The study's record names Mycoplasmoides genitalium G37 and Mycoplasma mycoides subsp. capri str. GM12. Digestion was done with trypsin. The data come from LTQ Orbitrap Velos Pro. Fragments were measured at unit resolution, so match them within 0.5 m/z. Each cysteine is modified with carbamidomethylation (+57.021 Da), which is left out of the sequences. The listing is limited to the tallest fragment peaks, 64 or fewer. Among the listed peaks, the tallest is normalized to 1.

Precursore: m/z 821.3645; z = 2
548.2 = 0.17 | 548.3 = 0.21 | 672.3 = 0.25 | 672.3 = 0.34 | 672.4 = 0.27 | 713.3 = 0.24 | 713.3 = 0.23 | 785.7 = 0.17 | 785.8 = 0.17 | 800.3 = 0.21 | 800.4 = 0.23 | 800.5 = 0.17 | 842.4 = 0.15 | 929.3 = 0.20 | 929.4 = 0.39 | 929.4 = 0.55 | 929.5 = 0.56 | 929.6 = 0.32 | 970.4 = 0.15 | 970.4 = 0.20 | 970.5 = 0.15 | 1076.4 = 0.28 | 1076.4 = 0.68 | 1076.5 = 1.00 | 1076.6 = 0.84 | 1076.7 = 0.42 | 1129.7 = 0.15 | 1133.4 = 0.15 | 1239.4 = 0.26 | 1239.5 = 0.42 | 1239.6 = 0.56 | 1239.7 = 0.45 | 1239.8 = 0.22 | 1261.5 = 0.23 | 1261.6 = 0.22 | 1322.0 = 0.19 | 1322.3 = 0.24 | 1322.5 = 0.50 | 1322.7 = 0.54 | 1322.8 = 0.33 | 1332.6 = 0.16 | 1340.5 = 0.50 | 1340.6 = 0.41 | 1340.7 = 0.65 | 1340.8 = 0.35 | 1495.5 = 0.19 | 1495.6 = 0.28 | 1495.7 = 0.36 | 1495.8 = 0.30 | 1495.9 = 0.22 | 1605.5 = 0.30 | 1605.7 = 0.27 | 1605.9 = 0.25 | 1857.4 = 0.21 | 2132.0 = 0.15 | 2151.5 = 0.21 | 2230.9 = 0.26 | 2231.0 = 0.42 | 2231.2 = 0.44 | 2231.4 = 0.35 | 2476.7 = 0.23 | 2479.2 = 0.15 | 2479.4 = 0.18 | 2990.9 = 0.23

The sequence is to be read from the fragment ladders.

The precursor has m/z 821.3645 and charge 2+, which gives a neutral mass of 1640.714 Da.

y series (read from the C-terminus; start 19.018, water plus a proton):
y ion 672.3: +653.3 = an open gap
y ion 800.4: +128.1 = K/Q
y ion 929.5: +129.1 = E
y ion 1076.5: +147.0 = F
y ion 1239.6: +163.1 = Y
y ion 1340.7: +101.1 = T
Difference between MH+ and the last y ion: 301.0 = maybe D + W; order not shown

Series: b; read from: N-terminus; start: a proton (1.007):
b ion 713.3: +712.3 = an open gap
b ion 842.4: +129.1 = E
b ion 970.4: +128.0 = K/Q
b ion 1133.4: +163.0 = Y
b ion 1261.5: +128.1 = K/Q
b ion 1332.6: +71.1 = A
b ion 1495.7: +163.1 = Y
Final b -> MH+ less water: 128.0 = K/Q

So far the sequence reads <gap 301.0>TYFE(K/Q)Y(K/Q)AY(K/Q), with masses in place of the unread parts.

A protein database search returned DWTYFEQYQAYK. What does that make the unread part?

Gap 301.0 -> DW (301.106)
Total: 1640.715 Da calculated, 1640.714 Da from the precursor.

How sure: 99%
Peak assignments: 548.3 (b4-H2O+), 672.3 (y5+), 713.3 (b5+), 800.4 (y6+), 842.4 (b6+), 929.5 (y7+), 970.4 (b7+), 1076.5 (y8+), 1133.4 (b8+), 1239.6 (y9+), 1261.5 (b9+), 1332.6 (b10+), 1340.7 (y10+), 1495.7 (b11+)